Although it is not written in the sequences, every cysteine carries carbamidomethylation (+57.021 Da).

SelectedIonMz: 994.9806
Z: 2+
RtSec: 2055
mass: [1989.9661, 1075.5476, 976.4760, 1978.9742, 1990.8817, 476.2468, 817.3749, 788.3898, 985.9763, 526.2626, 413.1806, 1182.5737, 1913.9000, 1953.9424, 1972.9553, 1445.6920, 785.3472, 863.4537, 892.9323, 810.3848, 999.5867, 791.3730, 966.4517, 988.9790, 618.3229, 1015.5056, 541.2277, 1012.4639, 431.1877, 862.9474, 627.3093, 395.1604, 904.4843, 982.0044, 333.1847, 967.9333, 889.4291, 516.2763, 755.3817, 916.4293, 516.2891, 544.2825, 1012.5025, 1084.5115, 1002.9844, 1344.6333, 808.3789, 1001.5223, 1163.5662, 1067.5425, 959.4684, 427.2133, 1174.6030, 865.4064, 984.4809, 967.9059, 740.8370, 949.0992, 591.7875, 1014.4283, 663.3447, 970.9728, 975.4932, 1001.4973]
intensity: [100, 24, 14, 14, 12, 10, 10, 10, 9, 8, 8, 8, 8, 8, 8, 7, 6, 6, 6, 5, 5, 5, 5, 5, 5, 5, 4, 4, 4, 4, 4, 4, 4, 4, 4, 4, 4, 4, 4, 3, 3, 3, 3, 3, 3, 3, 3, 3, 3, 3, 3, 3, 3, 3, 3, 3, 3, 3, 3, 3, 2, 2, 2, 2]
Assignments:
mz,ion
413.1806,b6-H2O+
431.1877,b6+
476.2468,y4+
516.2763,a7+
526.2626,b7-H2O+
544.2825,b7+
627.3093,b8-H2O+
808.3789,b9+
865.4064,b10+
904.4843,y8+
985.9763,prec-H2O++
1067.5425,y9+
1163.5662,y11-H2O+
1344.6333,y12+
1445.6920,y13+
Candidate sequences:
1. SGGGATITYGGYN[Deamidated]TLVETAR: strong, 85%
Modified residues: deamidation on N13; Chemical formula: C85H133N23O32; Explained intensity: 18%; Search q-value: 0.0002; Organism: Caulobacter vibrioides; Precursor neutral mass: 1987.947 Da; Stretches of unproven order: S1-T6, N13-V16, E17-R20

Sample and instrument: Material from Caulobacter vibrioides NA1000 was analysed. Sample details: strain: NA1000; material: whole cells. The protease here was trypsin. Measurements were performed with timsTOF Pro as the instrument.